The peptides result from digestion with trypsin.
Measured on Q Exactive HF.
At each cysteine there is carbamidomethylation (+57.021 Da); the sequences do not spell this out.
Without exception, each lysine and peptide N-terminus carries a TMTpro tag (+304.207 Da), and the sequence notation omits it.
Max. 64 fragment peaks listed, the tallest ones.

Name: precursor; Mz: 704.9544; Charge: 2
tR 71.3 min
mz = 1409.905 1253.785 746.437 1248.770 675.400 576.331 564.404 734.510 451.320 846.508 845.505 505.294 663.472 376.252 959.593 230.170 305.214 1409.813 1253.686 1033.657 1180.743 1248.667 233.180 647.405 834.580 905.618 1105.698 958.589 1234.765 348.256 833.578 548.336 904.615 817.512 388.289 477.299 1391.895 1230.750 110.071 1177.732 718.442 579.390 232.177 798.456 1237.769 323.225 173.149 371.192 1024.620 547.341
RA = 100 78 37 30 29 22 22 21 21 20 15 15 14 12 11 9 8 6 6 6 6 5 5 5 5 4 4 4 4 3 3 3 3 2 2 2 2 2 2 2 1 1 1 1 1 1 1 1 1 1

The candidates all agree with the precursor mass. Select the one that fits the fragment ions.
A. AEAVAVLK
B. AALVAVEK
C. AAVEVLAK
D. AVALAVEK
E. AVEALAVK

AEAVAVLK (A). Matches (b and y ions) = 14 for A, 4 for B, 6 for C, 4 for D and 6 for E.

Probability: 99%
Annotation: 305.214 [intact tag], 348.256 [a1], 371.192 [int EAVA], 376.252 [b1], 451.320 [y1], 477.299 [a2], 505.294 [b2], 548.336 [a3], 564.404 [y2], 576.331 [b3], 647.405 [a4], 663.472 [y3], 675.400 [b4], 718.442 [a5], 734.510 [y4], 746.437 [b5], 817.512 [a6], 833.578 [y5], 845.505 [b6], 904.615 [y6], 958.589 [b7], 1033.657 [y7]